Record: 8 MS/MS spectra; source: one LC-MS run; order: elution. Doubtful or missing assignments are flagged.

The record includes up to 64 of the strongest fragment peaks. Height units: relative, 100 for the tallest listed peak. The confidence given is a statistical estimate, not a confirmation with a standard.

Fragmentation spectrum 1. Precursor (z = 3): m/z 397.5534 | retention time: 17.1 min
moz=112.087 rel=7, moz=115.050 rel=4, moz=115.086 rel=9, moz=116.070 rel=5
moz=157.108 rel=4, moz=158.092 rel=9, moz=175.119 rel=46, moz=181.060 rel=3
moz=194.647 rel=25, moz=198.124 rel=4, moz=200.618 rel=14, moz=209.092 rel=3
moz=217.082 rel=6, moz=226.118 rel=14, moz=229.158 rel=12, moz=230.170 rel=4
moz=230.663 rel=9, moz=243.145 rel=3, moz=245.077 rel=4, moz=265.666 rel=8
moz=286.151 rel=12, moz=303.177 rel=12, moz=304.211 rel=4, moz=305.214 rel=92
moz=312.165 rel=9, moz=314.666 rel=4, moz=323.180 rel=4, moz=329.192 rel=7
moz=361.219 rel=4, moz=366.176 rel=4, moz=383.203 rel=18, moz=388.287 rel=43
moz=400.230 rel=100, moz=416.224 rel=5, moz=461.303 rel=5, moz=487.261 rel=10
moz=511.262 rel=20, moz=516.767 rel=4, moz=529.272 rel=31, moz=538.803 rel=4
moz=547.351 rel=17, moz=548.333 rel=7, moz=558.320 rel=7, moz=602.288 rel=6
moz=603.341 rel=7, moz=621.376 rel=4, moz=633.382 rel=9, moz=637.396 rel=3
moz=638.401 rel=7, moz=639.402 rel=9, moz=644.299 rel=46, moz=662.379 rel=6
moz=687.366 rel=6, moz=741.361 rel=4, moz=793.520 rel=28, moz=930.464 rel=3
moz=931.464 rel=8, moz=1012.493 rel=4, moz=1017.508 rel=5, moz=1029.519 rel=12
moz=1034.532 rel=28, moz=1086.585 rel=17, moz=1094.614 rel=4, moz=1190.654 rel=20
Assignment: no peptide assigned
Measured neutral mass: 1189.638 Da

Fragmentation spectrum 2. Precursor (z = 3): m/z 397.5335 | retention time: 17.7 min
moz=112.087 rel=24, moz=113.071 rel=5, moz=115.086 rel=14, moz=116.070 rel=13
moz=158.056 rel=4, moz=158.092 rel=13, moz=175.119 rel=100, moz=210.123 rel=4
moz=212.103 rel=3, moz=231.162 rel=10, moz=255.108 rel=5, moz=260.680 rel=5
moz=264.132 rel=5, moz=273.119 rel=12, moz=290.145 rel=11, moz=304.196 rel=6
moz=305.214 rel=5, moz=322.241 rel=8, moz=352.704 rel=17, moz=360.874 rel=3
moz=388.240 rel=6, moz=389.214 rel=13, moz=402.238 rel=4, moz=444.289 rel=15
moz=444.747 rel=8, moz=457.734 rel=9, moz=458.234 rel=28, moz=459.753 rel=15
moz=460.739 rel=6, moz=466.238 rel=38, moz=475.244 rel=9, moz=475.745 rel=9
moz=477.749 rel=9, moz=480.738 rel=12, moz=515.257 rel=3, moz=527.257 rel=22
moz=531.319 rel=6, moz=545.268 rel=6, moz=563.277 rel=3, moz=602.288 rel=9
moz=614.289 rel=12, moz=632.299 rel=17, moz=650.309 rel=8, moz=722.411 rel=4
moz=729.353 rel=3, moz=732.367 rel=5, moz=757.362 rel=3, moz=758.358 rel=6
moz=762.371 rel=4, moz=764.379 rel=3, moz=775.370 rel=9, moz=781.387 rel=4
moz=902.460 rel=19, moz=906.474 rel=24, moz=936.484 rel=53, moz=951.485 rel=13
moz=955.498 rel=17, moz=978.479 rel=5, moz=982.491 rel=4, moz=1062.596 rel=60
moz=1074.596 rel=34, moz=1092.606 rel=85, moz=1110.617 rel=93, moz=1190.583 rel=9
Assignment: (tmtpro)-RSSS(ph)VDR
Match confidence: 0.85
Runners-up: nothing close
Molecular formula: C38[13C]7H81N14[15N]2O19P
Theoretical neutral mass: 1189.5777 Da
Measured neutral mass: 1189.579 Da
Assignments: immonium R-NH3 at 112.087, y1-NH3 at 158.092, y1 at 175.119, b1²⁺ at 231.162, y2-NH3 at 273.119, y2 at 290.145, tag ion at 305.214, b4-H3PO4²⁺ at 352.704, y3 at 389.214, b5-H3PO4²⁺ at 402.238, y4-H3PO4 at 458.234, b6-H3PO4²⁺ at 459.753, b2-NH3 at 531.319, y5-H3PO4 at 545.268, y6-H3PO4 at 632.299, p at 1190.583

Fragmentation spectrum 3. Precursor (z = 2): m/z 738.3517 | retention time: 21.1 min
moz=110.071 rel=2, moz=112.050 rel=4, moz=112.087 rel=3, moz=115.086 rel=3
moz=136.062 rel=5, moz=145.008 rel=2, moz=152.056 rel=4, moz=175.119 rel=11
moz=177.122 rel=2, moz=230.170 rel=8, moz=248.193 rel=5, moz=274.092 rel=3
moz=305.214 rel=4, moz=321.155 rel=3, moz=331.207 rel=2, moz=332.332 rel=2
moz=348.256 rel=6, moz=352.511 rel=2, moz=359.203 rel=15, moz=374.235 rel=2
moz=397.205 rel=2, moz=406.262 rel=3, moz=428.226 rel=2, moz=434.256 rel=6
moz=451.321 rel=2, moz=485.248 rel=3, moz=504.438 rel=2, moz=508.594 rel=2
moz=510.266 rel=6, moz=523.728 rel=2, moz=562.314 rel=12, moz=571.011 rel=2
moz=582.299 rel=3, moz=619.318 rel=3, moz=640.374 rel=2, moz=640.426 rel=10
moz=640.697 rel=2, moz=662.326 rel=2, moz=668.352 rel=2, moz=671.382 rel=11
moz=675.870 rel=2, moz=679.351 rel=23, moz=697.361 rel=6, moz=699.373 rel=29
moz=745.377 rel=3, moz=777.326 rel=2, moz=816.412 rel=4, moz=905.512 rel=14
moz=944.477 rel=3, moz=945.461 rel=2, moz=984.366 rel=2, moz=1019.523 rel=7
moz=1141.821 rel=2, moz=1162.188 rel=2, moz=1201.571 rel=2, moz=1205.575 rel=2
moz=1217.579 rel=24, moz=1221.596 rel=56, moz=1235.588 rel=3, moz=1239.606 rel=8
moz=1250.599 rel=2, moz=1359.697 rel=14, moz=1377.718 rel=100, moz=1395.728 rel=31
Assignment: (tmtpro)-EQHPPGS(ph)PSR
Match confidence: 0.98
Runners-up: nothing close
Molecular formula: C53[13C]7H96N17[15N]2O22P
Theoretical neutral mass: 1474.6890 Da
From protein: Bromodomain-containing protein 9 (Brd9, D4ACF5)
Species: Rattus norvegicus
Measured neutral mass: 1474.689 Da
Assignments: immonium H at 110.071, immonium R-NH3 at 112.087, y1 at 175.119, tag ion at 305.214, y3 at 359.203, a1 at 406.262, y4-H3PO4 at 428.226, b1 at 434.256, y5-H3PO4 at 485.248, b7-H3PO4²⁺ at 510.266, b2 at 562.314, y6-H3PO4 at 582.299, a3 at 671.382, y7-H3PO4 at 679.351, b3 at 699.373, y7 at 777.326, y8-H3PO4 at 816.412, b7-H3PO4 at 1019.523

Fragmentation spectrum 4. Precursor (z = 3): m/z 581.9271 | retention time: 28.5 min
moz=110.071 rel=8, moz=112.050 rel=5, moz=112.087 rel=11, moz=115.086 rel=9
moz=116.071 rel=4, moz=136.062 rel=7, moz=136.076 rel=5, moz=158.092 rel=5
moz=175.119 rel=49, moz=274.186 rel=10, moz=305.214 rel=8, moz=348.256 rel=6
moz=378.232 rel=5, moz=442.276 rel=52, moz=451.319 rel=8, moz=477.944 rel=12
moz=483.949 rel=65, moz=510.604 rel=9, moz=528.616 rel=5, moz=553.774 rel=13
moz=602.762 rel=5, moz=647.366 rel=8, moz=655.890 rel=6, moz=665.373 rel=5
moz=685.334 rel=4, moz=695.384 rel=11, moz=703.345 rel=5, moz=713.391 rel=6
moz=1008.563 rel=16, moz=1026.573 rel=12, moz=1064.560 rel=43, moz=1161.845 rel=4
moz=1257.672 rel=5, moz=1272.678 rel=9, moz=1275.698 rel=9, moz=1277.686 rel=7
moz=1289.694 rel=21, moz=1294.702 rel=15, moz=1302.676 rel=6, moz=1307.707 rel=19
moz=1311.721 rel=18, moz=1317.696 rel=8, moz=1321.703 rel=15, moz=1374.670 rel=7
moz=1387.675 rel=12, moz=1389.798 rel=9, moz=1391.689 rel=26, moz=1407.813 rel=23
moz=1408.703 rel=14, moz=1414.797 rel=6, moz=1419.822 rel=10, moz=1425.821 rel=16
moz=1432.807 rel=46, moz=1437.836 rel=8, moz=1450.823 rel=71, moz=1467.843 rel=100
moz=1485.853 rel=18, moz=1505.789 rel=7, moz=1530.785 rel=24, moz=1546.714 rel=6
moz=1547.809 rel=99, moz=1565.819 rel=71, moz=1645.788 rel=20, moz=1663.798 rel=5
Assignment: unidentified
Measured neutral mass: 1742.759 Da

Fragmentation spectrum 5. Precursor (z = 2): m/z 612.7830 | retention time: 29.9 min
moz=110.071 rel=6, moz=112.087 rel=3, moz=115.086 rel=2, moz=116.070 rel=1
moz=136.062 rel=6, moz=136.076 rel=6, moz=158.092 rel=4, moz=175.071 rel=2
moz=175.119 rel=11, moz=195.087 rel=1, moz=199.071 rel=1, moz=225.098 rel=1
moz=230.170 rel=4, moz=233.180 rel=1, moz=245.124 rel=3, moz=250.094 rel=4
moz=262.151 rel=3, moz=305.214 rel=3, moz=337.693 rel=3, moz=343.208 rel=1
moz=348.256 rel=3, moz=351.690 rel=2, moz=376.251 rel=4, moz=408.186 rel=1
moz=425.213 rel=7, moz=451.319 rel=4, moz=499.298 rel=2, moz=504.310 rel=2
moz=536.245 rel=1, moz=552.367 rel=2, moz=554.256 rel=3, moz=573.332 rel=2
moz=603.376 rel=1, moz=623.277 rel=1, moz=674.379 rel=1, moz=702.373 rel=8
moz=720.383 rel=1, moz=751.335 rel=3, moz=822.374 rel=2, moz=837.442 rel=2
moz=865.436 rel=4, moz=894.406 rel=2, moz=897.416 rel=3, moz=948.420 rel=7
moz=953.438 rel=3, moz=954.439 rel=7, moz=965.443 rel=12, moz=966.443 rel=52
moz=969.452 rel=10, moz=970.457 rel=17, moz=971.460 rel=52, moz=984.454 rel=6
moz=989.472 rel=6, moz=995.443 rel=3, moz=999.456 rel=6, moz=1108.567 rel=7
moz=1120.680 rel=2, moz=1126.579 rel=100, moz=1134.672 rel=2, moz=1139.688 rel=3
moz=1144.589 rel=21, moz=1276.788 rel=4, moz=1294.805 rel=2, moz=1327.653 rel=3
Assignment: (tmtpro)-AQS(ph)EYSR
Match confidence: 0.90
Runners-up: nothing close
Molecular formula: C42[13C]7H79N12[15N]2O20P
Theoretical neutral mass: 1223.5508 Da
From protein: Spectrin beta chain, non-erythrocytic 2 (Sptbn2, Q9QWN8)
Species: Rattus norvegicus
Measured neutral mass: 1223.551 Da
Assignments: immonium R-NH3 at 112.087, immonium Y at 136.076, y1-NH3 at 158.092, y1 at 175.119, y2-NH3 at 245.124, y2 at 262.151, tag ion at 305.214, a1 at 348.256, b1 at 376.251, y3-NH3 at 408.186, y3 at 425.213, b2 at 504.310, y4-H2O at 536.245, y4 at 554.256, b3-H3PO4 at 573.332, y5-H3PO4 at 623.277, b4-H3PO4 at 702.373, y6-H3PO4 at 751.335, b5-H3PO4 at 865.436

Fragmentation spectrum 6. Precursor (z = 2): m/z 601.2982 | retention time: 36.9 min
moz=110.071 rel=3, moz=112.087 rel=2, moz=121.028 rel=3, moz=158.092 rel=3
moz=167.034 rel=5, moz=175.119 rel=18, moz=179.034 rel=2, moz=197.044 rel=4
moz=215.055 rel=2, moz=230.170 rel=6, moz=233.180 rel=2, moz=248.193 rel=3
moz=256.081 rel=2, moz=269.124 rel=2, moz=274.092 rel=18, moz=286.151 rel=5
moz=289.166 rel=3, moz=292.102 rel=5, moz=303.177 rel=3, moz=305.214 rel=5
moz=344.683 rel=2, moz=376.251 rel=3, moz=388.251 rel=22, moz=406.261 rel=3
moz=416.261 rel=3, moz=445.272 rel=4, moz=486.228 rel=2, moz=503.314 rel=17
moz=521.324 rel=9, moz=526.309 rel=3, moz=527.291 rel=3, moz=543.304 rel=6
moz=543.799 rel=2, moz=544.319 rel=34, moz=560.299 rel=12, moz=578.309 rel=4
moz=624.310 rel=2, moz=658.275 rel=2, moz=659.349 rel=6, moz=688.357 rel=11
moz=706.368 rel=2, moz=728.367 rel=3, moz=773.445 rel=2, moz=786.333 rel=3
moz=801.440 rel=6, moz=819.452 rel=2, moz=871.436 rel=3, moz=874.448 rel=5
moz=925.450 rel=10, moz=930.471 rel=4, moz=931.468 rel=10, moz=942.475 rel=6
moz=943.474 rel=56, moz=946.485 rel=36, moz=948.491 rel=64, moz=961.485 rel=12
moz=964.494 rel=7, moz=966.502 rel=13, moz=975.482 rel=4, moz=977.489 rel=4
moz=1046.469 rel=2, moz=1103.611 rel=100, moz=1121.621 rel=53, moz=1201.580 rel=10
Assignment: (tmtpro)-AS(ph)DQLQR
Match confidence: 0.98
Runners-up: nothing close
Molecular formula: C40[13C]7H82N13[15N]2O19P
Theoretical neutral mass: 1200.5825 Da
From protein: Syntaxin-12 (Stx12, G3V7P1)
Species: Rattus norvegicus
Measured neutral mass: 1200.582 Da
Assignments: immonium R-NH3 at 112.087, y1-NH3 at 158.092, y1 at 175.119, y2-NH3 at 286.151, y2 at 303.177, tag ion at 305.214, b1 at 376.251, y3 at 416.261, b2-H3PO4 at 445.272, y4-H2O at 526.309, y4-NH3 at 527.291, y4 at 544.319, b3-H3PO4 at 560.299, b3 at 658.275, y5 at 659.349, b4-H3PO4 at 688.357, y6-H3PO4 at 728.367, b4 at 786.333, b5-H3PO4 at 801.440, p at 1201.580

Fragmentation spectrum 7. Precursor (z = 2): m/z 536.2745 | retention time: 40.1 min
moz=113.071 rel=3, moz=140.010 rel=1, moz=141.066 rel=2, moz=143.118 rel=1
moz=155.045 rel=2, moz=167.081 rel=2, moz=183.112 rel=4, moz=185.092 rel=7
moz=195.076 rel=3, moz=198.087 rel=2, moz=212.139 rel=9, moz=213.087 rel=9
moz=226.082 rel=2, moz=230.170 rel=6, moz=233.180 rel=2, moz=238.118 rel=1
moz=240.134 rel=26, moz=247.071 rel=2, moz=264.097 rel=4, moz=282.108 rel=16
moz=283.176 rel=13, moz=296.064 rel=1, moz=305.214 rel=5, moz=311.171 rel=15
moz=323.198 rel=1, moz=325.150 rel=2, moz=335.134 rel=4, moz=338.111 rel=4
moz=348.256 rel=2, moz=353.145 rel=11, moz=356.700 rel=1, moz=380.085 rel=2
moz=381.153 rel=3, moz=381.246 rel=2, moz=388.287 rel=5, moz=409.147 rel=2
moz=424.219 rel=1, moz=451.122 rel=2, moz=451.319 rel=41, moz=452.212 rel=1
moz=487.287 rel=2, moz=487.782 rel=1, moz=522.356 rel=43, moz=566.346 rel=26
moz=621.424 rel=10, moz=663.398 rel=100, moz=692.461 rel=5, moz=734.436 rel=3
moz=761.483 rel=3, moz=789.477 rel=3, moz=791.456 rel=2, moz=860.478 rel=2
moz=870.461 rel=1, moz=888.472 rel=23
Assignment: (ac)-TS(ph)AAPAK(tmtpro)
Match confidence: 0.20
Runners-up: (ac)-T(ph)SAAPAK(tmtpro) (prob. 0.05)
Measured neutral mass: 1070.534 Da
Assignments for the first candidate: b2-H3PO4 at 213.087, internal AAP at 240.134, tag ion at 305.214, internal AAPA at 311.171, y5²⁺ at 381.246, y1 at 451.319, b5-H3PO4 at 452.212, p-H3PO4²⁺ at 487.287, y2 at 522.356, y5 at 761.483

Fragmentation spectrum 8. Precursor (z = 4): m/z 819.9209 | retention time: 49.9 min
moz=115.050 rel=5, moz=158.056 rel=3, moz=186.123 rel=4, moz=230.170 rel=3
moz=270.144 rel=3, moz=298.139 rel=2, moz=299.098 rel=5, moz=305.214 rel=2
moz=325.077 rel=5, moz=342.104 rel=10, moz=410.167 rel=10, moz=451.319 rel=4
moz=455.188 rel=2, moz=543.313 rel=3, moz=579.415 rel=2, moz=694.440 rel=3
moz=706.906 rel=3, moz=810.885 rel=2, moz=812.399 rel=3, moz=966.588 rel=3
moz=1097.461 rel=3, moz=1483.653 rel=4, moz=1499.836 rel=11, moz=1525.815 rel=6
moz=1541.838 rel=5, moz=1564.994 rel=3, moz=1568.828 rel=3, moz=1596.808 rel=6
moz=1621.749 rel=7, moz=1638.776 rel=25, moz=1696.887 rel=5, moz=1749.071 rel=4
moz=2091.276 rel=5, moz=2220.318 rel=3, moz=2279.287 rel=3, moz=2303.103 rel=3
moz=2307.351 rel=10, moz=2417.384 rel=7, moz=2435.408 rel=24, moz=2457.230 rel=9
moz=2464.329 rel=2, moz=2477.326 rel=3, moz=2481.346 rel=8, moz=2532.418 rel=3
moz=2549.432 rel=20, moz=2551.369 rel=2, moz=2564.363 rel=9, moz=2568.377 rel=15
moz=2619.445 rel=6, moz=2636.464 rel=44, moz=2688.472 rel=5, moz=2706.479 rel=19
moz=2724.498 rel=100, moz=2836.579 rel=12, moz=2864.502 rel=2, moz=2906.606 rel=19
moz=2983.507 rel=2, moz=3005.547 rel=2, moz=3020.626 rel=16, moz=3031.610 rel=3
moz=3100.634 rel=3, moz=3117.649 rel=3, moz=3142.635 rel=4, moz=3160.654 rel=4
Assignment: unknown
Measured neutral mass: 3275.654 Da

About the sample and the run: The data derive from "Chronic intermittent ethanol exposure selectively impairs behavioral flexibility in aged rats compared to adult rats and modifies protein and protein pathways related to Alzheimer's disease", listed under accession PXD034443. Sample organism: Rattus norvegicus. Protein digestion was performed with trypsin. Instrument for these spectra: Q Exactive HF.